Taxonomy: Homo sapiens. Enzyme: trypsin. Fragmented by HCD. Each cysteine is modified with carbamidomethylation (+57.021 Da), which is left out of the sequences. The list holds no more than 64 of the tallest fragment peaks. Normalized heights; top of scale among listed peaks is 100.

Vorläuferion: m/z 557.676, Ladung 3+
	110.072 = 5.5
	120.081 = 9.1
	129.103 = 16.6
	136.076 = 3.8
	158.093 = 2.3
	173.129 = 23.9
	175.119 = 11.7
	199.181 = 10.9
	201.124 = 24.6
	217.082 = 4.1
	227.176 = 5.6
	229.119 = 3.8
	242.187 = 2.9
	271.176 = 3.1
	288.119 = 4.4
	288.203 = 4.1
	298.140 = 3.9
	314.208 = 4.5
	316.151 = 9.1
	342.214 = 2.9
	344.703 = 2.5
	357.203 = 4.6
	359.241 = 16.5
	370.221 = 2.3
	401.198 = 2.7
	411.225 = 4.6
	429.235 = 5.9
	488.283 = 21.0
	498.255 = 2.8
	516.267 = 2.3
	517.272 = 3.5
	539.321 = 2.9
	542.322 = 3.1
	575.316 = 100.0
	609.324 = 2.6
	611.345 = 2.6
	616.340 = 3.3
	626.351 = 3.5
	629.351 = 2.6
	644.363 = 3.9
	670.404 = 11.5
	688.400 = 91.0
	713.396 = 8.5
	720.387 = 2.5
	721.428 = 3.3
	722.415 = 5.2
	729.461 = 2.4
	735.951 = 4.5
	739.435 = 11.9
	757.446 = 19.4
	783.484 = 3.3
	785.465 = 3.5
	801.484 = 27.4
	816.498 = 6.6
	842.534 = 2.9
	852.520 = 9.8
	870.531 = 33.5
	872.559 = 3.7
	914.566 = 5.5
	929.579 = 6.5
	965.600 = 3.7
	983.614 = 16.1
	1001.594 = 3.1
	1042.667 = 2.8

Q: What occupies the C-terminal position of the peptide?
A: R, arginine.

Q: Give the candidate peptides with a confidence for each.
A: IKTVDISLILSEAIR
Confidence: 98%

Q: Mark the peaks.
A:
158.093	y1-NH3
173.129	TV-CO internal
175.119	y1
199.181	LI-CO internal
201.124	TV internal
217.082	SE internal
227.176	LI internal
229.119	DI internal
242.187	b2
271.176	y2-NH3
288.119	SEA internal
288.203	y2
298.140	TVD-H2O internal
314.208	ISL internal
316.151	TVD internal
342.214	y3-NH3
344.703	y6²⁺
359.241	y3
370.221	b7-H2O²⁺
429.235	TVDI internal
488.283	y4
539.321	b5-H2O
575.316	y5
688.400	y6
739.435	b7-H2O
757.446	b7
801.484	y7
842.534	a8
852.520	b8-H2O
870.531	b8
914.566	y8
965.600	b9-H2O
983.614	b9
1001.594	y9

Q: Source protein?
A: Phosphoribosyl pyrophosphate synthase-associated protein 1 (PRPSAP1, Q14558), residues 323 to 337.

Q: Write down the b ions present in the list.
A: b2, b7, b8 and b9.